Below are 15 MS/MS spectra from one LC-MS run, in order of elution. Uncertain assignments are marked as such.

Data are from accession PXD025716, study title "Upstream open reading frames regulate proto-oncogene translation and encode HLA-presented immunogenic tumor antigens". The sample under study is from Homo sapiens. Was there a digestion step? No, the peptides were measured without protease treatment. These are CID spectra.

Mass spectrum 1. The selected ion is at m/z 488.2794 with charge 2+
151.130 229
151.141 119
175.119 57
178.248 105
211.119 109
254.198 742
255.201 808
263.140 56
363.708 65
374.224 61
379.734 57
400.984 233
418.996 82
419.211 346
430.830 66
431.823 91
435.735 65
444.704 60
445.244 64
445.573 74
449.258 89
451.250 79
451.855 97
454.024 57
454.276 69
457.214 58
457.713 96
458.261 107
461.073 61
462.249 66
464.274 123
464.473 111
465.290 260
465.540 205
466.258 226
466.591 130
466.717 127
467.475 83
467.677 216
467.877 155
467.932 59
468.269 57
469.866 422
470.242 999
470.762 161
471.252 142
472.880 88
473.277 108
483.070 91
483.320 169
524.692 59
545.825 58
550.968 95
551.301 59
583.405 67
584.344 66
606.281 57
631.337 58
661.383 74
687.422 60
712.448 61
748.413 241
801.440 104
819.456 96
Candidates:
1) ARSGMKIGR [0.90]
Matched intensity: 8%
Assigned peaks: 748.413 -> y7, 211.119 -> b2-NH3, 801.440 -> b8, 661.383 -> y6, 363.708 -> b7-H2O 2+, 631.337 -> b6, 175.119 -> y1

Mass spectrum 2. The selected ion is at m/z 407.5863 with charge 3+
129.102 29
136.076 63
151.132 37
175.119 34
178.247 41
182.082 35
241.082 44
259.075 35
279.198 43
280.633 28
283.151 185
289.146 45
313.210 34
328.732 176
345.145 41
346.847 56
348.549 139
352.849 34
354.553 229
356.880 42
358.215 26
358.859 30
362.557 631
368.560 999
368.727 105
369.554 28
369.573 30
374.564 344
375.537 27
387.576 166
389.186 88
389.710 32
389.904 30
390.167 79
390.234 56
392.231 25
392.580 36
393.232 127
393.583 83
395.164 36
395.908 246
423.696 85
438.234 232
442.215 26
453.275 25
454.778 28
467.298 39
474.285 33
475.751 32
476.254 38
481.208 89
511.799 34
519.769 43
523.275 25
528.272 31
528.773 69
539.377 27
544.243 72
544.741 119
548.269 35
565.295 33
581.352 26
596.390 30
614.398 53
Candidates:
1) RRHDLLRRV [0.90]
Matched intensity: 9%
Assigned peaks: 283.151 -> b4 2+, 328.732 -> y5 2+, 548.269 -> b4-NH3, 313.210 -> b2, 474.285 -> b7 2+, 565.295 -> b4, 454.778 -> y7 2+

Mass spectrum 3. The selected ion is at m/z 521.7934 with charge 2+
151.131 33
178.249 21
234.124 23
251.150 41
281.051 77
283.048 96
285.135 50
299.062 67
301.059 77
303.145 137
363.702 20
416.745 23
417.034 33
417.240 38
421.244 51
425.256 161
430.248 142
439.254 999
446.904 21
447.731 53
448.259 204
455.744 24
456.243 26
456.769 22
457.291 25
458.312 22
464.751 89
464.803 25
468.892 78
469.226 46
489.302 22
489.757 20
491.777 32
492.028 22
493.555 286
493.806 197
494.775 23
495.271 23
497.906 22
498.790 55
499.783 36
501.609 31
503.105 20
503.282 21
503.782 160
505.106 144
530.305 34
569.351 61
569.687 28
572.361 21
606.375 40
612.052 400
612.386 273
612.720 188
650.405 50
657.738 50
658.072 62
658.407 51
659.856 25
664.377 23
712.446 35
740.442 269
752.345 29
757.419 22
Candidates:
1) GRKSTPLHF [0.90]
Matched intensity: 31%
Assigned peaks: 439.254 -> b8 2+, 740.442 -> b7, 430.248 -> b8-H2O 2+, 303.145 -> y2, 285.135 -> y2-H2O, 712.446 -> a7, 530.305 -> b5, 495.271 -> y4-H2O

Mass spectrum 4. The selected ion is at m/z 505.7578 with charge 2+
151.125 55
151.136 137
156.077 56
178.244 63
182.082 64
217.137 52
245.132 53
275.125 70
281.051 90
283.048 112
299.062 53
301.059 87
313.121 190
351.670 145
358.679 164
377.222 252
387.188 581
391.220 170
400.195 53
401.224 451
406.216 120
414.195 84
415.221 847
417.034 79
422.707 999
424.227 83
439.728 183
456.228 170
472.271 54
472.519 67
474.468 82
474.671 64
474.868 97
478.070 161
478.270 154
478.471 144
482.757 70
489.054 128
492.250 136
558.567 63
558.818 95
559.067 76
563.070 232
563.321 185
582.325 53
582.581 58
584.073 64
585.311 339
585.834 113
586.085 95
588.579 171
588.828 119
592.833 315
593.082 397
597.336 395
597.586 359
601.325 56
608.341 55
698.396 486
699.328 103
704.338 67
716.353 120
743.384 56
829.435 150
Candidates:
1) GRKGADIMY [0.90]
Matched intensity: 20%
Assigned peaks: 415.221 -> b8 2+, 698.396 -> b7, 585.311 -> b6, 313.121 -> y2, 829.435 -> b8, 406.216 -> b8-H2O 2+, 182.082 -> y1

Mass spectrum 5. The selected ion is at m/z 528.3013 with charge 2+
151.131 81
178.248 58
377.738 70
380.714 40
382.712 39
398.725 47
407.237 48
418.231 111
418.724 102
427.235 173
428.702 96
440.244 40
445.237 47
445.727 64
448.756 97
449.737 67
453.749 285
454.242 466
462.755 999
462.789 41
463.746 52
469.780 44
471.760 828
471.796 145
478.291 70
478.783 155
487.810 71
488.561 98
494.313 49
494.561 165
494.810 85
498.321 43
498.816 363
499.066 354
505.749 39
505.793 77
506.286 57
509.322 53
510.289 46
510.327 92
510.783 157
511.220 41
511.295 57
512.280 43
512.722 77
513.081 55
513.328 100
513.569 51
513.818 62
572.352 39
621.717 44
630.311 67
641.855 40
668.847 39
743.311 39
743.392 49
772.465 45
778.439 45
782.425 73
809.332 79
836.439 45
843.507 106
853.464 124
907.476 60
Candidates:
1) QRLQQQAAL [0.80]
Assigned peaks: 462.755 -> b8 2+, 454.242 -> b8-NH3 2+, 453.749 -> b8-H2O 2+, 427.235 -> b7 2+, 853.464 -> b7, 418.231 -> b7-H2O 2+, 418.724 -> b7-NH3 2+, 782.425 -> b6, 907.476 -> b8-NH3, 836.439 -> b7-NH3, 382.712 -> b6-H2O 2+

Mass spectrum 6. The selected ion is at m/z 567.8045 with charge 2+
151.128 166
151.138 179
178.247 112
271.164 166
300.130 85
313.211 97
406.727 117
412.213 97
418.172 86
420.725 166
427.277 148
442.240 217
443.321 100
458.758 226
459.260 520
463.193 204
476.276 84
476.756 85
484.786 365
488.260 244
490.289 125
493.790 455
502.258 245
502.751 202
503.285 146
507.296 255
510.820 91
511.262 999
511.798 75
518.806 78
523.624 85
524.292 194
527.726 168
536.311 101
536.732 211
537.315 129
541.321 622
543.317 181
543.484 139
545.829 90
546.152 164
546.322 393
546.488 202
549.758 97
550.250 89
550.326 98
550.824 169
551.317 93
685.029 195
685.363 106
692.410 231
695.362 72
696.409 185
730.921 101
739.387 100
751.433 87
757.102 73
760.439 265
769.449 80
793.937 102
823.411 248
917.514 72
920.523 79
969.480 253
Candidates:
1) RRLDGNQYL [0.98]
Matched intensity: 16%
Assigned peaks: 541.321 -> b4, 823.411 -> b7-NH3, 502.258 -> b8 2+, 524.292 -> b4-NH3, 271.164 -> b4 2+, 420.725 -> b7 2+, 412.213 -> b7-NH3 2+, 313.211 -> b2, 695.362 -> b6-NH3

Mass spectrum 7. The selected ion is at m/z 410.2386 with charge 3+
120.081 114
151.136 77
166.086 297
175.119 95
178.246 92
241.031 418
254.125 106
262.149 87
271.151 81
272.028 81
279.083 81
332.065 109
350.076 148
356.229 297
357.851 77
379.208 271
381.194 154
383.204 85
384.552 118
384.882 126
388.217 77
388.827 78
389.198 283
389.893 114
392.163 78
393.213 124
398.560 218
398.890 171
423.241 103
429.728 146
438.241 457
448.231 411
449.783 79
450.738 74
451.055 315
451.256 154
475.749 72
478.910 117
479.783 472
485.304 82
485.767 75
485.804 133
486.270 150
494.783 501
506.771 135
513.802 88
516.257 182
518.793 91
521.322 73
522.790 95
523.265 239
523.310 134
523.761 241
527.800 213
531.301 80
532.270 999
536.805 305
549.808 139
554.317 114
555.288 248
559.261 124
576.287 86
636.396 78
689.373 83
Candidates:
1) NRIRLQWSR [0.99]
Matched intensity: 19%
Assigned peaks: 479.783 -> y7 2+, 448.231 -> y3, 527.800 -> b8 2+, 523.310 -> b4-NH3, 559.261 -> y4-NH3, 254.125 -> b2-NH3, 423.241 -> y6 2+, 175.119 -> y1, 518.793 -> b8-H2O 2+, 262.149 -> y2, 576.287 -> y4, 689.373 -> y5, 271.151 -> b2, 636.396 -> b5-NH3

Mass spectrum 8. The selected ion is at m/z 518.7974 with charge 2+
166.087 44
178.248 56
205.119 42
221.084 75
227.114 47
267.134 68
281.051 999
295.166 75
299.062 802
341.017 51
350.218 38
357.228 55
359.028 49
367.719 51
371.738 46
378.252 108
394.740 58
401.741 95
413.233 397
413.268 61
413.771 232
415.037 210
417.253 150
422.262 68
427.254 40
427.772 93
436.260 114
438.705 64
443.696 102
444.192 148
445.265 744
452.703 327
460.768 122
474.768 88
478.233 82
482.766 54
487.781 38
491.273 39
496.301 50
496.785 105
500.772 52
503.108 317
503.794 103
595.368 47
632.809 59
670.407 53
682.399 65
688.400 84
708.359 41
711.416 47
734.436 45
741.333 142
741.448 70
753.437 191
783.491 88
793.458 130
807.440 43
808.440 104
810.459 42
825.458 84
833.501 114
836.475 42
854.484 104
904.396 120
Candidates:
1) SRLRVSATF [0.90]
Matched intensity: 12%
Assigned peaks: 753.437 -> b7-NH3, 793.458 -> y7, 436.260 -> b8 2+, 854.484 -> b8-NH3, 267.134 -> y2, 682.399 -> b6-NH3, 357.228 -> b3, 496.301 -> b4-NH3, 595.368 -> b5-NH3, 227.114 -> b2-NH3, 166.087 -> y1, 427.254 -> b8-H2O 2+, 350.218 -> b6 2+

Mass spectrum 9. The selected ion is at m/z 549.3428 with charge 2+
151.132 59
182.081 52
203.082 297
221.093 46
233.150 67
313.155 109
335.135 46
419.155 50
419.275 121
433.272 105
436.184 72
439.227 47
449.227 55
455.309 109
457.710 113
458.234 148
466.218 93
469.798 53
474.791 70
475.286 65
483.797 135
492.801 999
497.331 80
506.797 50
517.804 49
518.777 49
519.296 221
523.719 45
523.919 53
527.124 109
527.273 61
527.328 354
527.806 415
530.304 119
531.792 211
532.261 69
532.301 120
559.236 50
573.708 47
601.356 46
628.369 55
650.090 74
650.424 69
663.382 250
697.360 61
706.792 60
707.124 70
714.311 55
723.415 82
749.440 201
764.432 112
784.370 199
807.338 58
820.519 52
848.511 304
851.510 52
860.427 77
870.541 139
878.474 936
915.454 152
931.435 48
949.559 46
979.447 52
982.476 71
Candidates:
1) ARIRPTAVTL [0.90]
Matched intensity: 15%
Assigned peaks: 848.511 -> b8-NH3, 749.440 -> b7-NH3, 870.541 -> y8, 483.797 -> b9 2+, 433.272 -> b8 2+, 497.331 -> b4, 474.791 -> b9-H2O 2+, 233.150 -> y2, 475.286 -> b9-NH3 2+, 601.356 -> y6, 949.559 -> b9-NH3

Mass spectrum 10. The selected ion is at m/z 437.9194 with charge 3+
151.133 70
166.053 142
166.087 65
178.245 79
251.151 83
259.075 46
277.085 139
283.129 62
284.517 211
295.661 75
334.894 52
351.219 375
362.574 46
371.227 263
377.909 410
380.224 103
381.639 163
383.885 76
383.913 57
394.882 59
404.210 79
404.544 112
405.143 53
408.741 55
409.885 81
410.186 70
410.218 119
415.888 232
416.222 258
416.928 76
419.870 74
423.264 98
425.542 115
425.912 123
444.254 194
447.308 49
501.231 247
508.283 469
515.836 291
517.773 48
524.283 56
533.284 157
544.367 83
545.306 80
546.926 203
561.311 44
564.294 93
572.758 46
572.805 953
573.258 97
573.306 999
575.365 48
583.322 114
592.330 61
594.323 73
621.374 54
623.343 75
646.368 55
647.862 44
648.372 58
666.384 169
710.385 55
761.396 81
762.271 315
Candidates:
1) QRFTIDKYLK [0.90]
Matched intensity: 8%
Assigned peaks: 666.384 -> y5, 533.284 -> b4, 583.322 -> b9 2+, 423.264 -> y3, 761.396 -> b6, 648.372 -> y5-H2O, 646.368 -> b5, 517.773 -> b8-H2O 2+

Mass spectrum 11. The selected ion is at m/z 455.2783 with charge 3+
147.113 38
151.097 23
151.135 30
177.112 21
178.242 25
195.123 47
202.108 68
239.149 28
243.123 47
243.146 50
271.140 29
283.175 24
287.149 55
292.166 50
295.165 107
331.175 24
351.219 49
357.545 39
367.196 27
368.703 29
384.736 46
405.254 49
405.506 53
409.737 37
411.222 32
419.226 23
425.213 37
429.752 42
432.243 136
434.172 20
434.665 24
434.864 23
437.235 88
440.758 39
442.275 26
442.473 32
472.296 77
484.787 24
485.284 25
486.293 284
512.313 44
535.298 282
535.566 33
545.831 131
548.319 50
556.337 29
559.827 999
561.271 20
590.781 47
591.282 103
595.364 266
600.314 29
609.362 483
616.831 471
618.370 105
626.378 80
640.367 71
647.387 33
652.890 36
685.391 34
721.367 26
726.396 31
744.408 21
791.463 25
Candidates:
1) RRFIPTSIFVK [0.99]
Matched intensity: 40%
Assigned peaks: 559.827 -> b9 2+, 609.362 -> b10 2+, 486.293 -> b8 2+, 595.364 -> y10-H2O 2+, 429.752 -> b7 2+, 147.113 -> y1, 556.337 -> b4-NH3, 791.463 -> y7

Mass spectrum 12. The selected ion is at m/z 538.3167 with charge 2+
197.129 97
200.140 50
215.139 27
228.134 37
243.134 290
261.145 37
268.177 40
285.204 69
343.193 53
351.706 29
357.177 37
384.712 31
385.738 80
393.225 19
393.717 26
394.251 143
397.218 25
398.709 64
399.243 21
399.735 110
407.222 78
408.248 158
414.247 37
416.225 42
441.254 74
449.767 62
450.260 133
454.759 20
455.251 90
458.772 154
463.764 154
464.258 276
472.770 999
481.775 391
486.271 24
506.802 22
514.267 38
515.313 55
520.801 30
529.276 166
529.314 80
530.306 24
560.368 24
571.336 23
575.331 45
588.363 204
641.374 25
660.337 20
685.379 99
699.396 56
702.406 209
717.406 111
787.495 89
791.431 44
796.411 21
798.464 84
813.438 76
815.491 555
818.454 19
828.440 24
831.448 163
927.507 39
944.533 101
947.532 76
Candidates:
1) KRFGVNIEI [0.99]
Matched intensity: 61%
Assigned peaks: 472.770 -> b8 2+, 815.491 -> b7, 243.134 -> y2-H2O, 464.258 -> b8-NH3 2+, 702.406 -> b6, 588.363 -> b5, 408.248 -> b7 2+, 463.764 -> b8-H2O 2+, 399.735 -> b7-NH3 2+, 944.533 -> b8, 685.379 -> b6-NH3, 787.495 -> a7, 798.464 -> b7-NH3, 529.314 -> p-H2O 2+, 947.532 -> y8, 285.204 -> b2, 343.193 -> b6-NH3 2+, 200.140 -> internal NI-CO, 791.431 -> y7, 268.177 -> b2-NH3, 927.507 -> b8-NH3, 228.134 -> internal NI, 357.177 -> internal NIE, 261.145 -> y2, 351.706 -> b6 2+, 560.368 -> a5, 571.336 -> b5-NH3, 399.243 -> b7-H2O 2+

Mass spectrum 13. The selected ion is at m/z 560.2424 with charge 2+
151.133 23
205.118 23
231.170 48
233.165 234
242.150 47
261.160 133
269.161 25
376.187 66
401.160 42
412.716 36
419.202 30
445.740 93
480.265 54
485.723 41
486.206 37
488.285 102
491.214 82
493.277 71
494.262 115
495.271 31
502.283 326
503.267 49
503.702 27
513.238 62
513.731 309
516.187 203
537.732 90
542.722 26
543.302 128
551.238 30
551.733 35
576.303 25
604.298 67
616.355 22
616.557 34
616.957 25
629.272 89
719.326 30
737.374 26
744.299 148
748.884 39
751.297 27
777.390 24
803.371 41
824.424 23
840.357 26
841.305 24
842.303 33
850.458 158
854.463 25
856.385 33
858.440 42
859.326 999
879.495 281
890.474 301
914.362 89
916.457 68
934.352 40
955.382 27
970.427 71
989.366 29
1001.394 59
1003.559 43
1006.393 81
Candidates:
1) LFDDIDHNM [0.99]
Matched intensity: 43%
Assigned peaks: 859.326 -> y7, 233.165 -> a2, 516.187 -> y4, 744.299 -> y6, 261.160 -> b2, 629.272 -> y5, 491.214 -> b4, 1006.393 -> y8, 970.427 -> b8, 604.298 -> b5, 376.187 -> b3, 401.160 -> y3, 551.733 -> p-NH3 2+, 856.385 -> b7, 842.303 -> y7-NH3, 719.326 -> b6, 551.238 -> p-H2O 2+, 989.366 -> y8-NH3, 503.702 -> y8 2+, 576.303 -> a5

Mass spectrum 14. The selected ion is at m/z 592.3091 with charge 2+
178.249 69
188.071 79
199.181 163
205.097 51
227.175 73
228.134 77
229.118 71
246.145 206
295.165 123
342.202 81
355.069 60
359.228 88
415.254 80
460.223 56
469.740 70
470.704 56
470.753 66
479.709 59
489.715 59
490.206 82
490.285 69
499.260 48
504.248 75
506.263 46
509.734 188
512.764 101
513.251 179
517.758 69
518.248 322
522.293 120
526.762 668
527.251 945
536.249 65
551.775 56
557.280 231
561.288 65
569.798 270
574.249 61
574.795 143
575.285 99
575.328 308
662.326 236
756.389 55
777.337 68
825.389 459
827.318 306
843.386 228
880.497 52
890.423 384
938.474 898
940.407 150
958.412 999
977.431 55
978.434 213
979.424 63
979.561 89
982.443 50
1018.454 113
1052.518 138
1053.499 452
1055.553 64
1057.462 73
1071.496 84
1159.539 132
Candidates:
1) IRNDYYLNL [0.80]
2) LRNDYYLNI [0.20]
Mass alone cannot separate the I and L versions.
Assigned peaks (best match): 527.251 -> y8-NH3 2+, 938.474 -> b7, 526.762 -> b8 2+, 825.389 -> b6, 1053.499 -> y8-NH3, 518.248 -> b8-NH3 2+, 662.326 -> b5, 246.145 -> y2, 1052.518 -> b8, 522.293 -> y4, 359.228 -> y3, 342.202 -> y3-NH3, 228.134 -> y2-H2O, 229.118 -> y2-NH3, 469.740 -> b7 2+, 517.758 -> b8-H2O 2+, 499.260 -> b4

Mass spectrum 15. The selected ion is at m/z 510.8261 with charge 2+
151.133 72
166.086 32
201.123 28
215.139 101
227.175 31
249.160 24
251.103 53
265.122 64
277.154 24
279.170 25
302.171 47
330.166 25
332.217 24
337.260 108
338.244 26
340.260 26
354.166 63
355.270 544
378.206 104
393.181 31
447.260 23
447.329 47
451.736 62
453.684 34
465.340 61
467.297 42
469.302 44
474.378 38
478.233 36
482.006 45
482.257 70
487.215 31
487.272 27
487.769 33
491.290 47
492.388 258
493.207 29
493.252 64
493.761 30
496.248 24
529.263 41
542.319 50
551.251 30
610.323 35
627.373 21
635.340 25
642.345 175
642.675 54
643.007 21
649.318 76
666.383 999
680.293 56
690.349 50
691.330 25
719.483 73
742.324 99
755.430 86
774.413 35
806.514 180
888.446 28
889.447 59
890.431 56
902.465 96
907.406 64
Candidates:
1) KLIPGPLSPV [0.90]
Matched intensity: 43%
Assigned peaks: 666.383 -> y7, 355.270 -> b3, 806.514 -> b8, 337.260 -> b3-H2O, 215.139 -> y2, 719.483 -> b7, 302.171 -> y3, 227.175 -> internal LI, 201.123 -> internal LS, 338.244 -> b3-NH3
Probably mixed in: ALSEQILM(+15.99)V, 2+, precursor 510.28. Ions: 265.122 -> y2, 378.206 -> y3, 491.290 -> y4, 529.263 -> b5, 642.345 -> b6, 755.430 -> b7, 902.465 -> b8